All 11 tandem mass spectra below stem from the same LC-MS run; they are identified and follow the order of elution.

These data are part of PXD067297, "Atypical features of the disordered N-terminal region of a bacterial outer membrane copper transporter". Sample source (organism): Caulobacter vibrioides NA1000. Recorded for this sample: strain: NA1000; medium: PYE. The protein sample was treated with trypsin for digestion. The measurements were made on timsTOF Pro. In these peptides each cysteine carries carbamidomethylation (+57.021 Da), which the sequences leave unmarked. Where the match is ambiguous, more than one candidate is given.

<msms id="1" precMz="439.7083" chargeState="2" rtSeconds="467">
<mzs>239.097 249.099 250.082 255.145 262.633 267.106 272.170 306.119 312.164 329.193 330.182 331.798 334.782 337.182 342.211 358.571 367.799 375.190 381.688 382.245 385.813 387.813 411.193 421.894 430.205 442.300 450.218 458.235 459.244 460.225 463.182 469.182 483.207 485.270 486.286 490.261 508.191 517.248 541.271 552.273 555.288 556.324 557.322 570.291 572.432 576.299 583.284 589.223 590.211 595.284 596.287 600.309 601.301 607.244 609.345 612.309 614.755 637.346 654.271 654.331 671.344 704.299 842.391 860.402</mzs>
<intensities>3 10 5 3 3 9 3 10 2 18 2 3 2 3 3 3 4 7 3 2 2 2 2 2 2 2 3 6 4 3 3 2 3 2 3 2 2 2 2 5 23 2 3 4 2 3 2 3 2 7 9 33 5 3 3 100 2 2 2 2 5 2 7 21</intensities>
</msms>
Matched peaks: y2+ +PR at 272.170, y3+ +G at 329.193, y4+ +E at 458.235, y5+ +P at 555.288, y6+ +G at 612.309, y7++ +H at 375.190, b2+ +EH at 267.106, b6+ at 607.244, b7+ +P at 704.299, y2-NH3+ at 255.145, y3-NH3+ at 312.164, y6-NH3+ at 595.284, b2-H2O+ at 249.099, b3-H2O+ at 306.119
Candidate: EHGPEGPR, 0.99
Modifications: none
Calculated mass: 877.4042 Da
Backbone bonds with an ion: 7 of 7
Protein's organism: Caulobacter vibrioides

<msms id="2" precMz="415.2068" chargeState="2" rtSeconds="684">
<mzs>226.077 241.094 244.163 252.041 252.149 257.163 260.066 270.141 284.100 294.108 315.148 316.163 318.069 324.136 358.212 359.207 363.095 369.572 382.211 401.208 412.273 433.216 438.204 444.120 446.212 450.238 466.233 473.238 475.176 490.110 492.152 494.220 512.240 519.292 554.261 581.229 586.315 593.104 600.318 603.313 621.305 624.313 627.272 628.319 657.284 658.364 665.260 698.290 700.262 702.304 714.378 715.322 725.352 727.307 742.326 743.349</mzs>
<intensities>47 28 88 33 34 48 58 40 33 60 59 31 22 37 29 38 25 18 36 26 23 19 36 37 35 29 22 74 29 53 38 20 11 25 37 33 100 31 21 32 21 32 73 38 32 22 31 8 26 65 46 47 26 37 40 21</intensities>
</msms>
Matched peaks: y2+ +PK at 244.163, y3+ +N at 358.212, y4+ +D at 473.238, y5+ +L at 586.315, y7+ +GA at 714.378
Candidate: DGALDNPK, 0.99
Modifications: none
Calculated mass: 828.3977 Da
Backbone bonds with an ion: 5 of 7
Protein's organism: Caulobacter vibrioides

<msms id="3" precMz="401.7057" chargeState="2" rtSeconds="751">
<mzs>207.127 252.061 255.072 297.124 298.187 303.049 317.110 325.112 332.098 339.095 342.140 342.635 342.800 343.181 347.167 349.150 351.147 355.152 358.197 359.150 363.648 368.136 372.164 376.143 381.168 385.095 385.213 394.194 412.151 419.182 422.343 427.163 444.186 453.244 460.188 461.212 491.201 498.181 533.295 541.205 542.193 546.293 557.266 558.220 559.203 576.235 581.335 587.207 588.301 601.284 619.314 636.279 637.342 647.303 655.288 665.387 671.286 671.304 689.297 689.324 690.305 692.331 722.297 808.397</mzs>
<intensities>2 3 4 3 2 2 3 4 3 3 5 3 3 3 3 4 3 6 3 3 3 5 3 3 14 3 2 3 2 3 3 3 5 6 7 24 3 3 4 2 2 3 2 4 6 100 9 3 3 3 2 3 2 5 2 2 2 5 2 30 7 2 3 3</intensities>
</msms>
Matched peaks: y3+ +GDR at 347.167, y4+ +N at 461.212, y5+ +D at 576.235, y6+ +L at 689.324, y4-NH3+ at 444.186, y5-H2O+ at 558.220, y5-NH3+ at 559.203, y6-H2O+ at 671.304
Candidate: LLDNGDR, 0.98
Modifications: none
Calculated mass: 801.3981 Da
Backbone bonds with an ion: 4 of 6
Protein's organism: Caulobacter vibrioides

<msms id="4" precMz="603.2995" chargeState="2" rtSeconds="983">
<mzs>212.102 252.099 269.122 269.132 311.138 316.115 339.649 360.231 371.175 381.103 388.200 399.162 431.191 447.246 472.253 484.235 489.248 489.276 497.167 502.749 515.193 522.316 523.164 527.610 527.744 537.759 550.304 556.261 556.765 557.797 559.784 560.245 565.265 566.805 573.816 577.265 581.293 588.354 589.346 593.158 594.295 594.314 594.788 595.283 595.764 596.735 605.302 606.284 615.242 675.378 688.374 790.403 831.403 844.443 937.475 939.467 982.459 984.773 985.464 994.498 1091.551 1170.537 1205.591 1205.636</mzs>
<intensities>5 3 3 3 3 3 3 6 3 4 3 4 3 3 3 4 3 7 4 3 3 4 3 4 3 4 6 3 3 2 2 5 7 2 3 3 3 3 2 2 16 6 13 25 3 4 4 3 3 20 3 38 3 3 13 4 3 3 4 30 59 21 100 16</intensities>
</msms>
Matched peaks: y3+ +GKR at 360.231, y4+ +E at 489.276, y5+ +V at 588.354, y6+ +S at 675.378, y7+ +D at 790.403, y8+ +F at 937.475, y9+ +G at 994.498, y10+ +P at 1091.551, b2+ +NP at 212.102, b3+ +G at 269.122, y4-NH3+ at 472.253, y10-NH3++ at 537.759, b3-NH3+ at 252.099, b4-NH3+ at 399.162, precursor-H2O++ at 594.295, precursor-NH3++ at 594.788, precursor+ at 1205.591
Candidate: NPGFDSVEGKR, 0.99
Modifications: none
Calculated mass: 1204.5836 Da
Backbone bonds with an ion: 8 of 10
Protein's organism: Caulobacter vibrioides

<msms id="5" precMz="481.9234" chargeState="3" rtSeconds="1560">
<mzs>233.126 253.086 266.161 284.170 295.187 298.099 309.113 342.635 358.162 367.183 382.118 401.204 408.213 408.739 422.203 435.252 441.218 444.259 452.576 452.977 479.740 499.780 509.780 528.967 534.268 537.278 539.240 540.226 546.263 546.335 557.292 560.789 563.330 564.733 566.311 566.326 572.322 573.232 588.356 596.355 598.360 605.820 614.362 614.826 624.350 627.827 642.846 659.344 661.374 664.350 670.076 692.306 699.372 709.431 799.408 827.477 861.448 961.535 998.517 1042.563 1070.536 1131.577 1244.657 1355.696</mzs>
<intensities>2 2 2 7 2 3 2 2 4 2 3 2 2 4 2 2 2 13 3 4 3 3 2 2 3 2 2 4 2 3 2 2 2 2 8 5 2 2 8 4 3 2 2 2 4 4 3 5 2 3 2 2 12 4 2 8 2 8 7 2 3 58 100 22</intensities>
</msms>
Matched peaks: y5+ at 588.356, y7++ +VE at 408.739, y8++ +A at 444.259, y10+ +DE at 1131.577, y11+ +I at 1244.657, y8-H2O++ at 435.252, y9-H2O++ at 499.780, y10-H2O++ at 557.292, y12-NH3+ at 1355.696, b5-H2O+ at 539.240, b5-NH3+ at 540.226, internal IDE at 358.162
Candidate: AQIDEAVEGSLRR, 0.90
Modifications: none
Calculated mass: 1442.7478 Da
Backbone bonds with an ion: 5 of 12
Protein's organism: Caulobacter vibrioides

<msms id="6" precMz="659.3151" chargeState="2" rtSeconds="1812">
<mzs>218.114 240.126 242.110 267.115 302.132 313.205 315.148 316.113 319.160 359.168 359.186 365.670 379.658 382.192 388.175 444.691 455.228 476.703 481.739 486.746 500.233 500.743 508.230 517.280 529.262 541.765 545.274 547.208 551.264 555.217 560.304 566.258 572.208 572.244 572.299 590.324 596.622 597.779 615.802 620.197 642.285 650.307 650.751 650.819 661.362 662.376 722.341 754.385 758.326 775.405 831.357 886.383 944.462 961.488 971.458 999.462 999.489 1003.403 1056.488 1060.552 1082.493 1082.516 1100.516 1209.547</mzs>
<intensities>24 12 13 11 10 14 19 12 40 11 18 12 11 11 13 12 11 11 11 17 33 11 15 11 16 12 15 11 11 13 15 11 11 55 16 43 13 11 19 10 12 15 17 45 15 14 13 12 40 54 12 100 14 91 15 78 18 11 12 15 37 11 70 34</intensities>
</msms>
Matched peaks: y2+ +QA at 218.114, y3+ +T at 319.160, y5+ +QL at 560.304, b5+ at 572.244, b6+ +W at 758.326, b6++ at 379.658, b7+ +Q at 886.383, b8+ +L at 999.462, b8++ at 500.233, b9+ +T at 1100.516, y3-NH3+ at 302.132, b5-NH3+ at 555.217, b9-H2O+ at 1082.493, precursor-H2O++ at 650.307
Candidate: DNRGEWQLTQA, 0.99
Modifications: none
Calculated mass: 1316.6109 Da
Backbone bonds with an ion: 5 of 10
Protein's organism: Caulobacter vibrioides

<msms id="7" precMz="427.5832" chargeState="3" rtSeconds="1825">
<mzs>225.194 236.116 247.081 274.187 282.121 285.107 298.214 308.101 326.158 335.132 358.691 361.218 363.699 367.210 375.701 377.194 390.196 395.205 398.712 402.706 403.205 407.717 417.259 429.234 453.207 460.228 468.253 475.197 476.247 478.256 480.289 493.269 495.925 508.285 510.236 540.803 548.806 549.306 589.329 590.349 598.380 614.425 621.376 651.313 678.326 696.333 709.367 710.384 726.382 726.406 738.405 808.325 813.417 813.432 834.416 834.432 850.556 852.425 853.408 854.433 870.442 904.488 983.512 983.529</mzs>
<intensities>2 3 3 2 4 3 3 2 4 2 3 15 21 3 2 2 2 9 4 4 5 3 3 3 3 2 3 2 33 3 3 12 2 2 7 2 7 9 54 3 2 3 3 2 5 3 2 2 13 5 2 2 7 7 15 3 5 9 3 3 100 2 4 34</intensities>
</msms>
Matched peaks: y2+ +VR at 274.187, y3+ +S at 361.218, y4+ +D at 476.247, y5+ +I at 589.329, y6+ +H at 726.382, y6++ at 363.699, y7+ +S at 813.417, y8+ +G at 870.442, y9+ +I at 983.529, y10++ +I at 548.806, b3+ +ALI at 298.214, y6-NH3+ at 709.367, y8-H2O+ at 852.425, y8-NH3+ at 853.408, internal GSH at 282.121, internal IGSH at 395.205, internal SHID at 453.207, y10++ isotope at 549.306
Candidate: ALIIGSHIDSVR, 0.99
Modifications: none
Calculated mass: 1279.7248 Da
Backbone bonds with an ion: 9 of 11
Protein's organism: Caulobacter vibrioides

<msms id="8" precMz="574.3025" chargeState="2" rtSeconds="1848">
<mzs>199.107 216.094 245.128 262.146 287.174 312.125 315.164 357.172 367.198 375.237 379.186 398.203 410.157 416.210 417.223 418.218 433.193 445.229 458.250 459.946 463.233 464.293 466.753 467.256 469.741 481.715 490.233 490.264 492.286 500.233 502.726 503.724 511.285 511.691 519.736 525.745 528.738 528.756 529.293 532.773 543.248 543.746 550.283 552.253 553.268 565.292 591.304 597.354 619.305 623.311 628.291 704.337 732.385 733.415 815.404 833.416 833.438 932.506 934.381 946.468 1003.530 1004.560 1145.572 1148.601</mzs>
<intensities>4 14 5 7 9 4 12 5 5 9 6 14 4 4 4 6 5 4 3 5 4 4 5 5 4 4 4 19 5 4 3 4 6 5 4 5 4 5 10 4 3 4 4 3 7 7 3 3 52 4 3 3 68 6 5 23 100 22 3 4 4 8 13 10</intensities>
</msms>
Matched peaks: y2+ +SR at 262.146, y3+ +L at 375.237, y4+ +D at 490.264, y5+ +E at 619.305, y6+ +L at 732.385, y7+ +T at 833.438, y7++ at 417.223, y8+ +V at 932.506, y8++ at 466.753, y9+ +A at 1003.530, b3+ +SGA at 216.094, b4+ +V at 315.164, b5+ +T at 416.210, b6+ +L at 529.293, y2-NH3+ at 245.128, y8-NH3++ at 458.250, b5-H2O+ at 398.203, b6-H2O+ at 511.285, precursor-H2O++ at 565.292, y8++ isotope at 467.256
Candidate: SGAVTLEDLSR, 0.99
Modifications: none
Calculated mass: 1146.5881 Da
Backbone bonds with an ion: 8 of 10
Protein's organism: Caulobacter vibrioides

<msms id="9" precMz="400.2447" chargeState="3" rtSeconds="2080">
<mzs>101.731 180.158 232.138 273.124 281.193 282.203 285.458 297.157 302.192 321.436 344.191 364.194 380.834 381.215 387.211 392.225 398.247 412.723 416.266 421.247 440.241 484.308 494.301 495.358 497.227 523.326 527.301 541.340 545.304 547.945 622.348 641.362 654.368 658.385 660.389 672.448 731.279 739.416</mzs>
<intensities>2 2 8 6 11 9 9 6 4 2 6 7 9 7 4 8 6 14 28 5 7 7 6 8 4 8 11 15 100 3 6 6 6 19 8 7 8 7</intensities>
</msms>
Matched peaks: y3+ +QLR at 416.266, y4+ +E at 545.304, y5+ +L at 658.385, b5+ at 541.340, y4-H2O+ at 527.301, y5-NH3+ at 641.362, b3-H2O+ at 281.193, b5-H2O+ at 523.326
Candidate: GKIEILEQLR, 0.90
Modifications: none
Calculated mass: 1197.7081 Da
Backbone bonds with an ion: 3 of 9
Protein's organism: Caulobacter vibrioides

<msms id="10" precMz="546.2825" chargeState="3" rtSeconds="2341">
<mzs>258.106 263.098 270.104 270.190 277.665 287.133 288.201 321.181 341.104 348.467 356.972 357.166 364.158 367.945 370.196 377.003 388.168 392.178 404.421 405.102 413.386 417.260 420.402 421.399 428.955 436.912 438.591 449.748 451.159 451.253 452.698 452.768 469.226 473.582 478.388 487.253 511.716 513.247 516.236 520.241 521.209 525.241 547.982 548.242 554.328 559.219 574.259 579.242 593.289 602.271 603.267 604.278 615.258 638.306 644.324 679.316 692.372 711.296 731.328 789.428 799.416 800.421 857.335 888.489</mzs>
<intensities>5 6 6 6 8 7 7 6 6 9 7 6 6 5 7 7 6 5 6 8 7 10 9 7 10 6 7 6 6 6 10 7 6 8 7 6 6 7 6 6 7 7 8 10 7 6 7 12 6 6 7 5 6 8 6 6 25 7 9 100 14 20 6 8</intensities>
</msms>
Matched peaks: y2+ +IR at 288.201, y6+ at 692.372, y7+ +P at 789.428, y8+ +V at 888.489, b5+ at 520.241, y2-H2O+ at 270.190, b6-H2O+ at 603.267, b7-H2O+ at 731.328, internal DAA at 258.106, internal GTQ at 287.133, internal VYE at 392.178
Candidate: AVYEGTQVPFDAAIR, 0.90
Modifications: none
Calculated mass: 1635.8257 Da
Backbone bonds with an ion: 5 of 14
Protein's organism: Caulobacter vibrioides

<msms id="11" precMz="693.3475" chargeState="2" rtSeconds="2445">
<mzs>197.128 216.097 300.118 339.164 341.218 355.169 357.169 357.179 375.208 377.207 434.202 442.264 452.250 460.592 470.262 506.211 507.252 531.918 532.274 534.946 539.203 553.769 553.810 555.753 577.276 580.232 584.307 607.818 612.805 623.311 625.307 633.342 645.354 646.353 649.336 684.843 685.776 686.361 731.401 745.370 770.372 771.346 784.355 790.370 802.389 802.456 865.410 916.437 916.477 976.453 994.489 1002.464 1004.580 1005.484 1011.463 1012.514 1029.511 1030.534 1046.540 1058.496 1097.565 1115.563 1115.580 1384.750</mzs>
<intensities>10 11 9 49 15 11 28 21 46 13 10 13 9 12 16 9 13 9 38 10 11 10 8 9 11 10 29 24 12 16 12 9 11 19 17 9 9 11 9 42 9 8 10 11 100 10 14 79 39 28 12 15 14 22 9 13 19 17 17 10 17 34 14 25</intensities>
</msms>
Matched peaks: y3+ +PMK at 375.208, y6+ +PSW at 745.370, y7+ +G at 802.389, y8+ +N at 916.437, y9+ +L at 1029.511, b3+ +ELN at 357.179, b4+ +L at 470.262, b5+ +N at 584.307, b3-H2O+ at 339.164, b4-H2O+ at 452.250, b6-H2O+ at 623.311, a4+ at 442.264, precursor-NH3++ at 684.843, internal LNL at 341.218
Candidate: ELNLNGPSWPMK, 0.90
Modifications: none
Calculated mass: 1384.6809 Da
Backbone bonds with an ion: 5 of 11
Protein's organism: Caulobacter vibrioides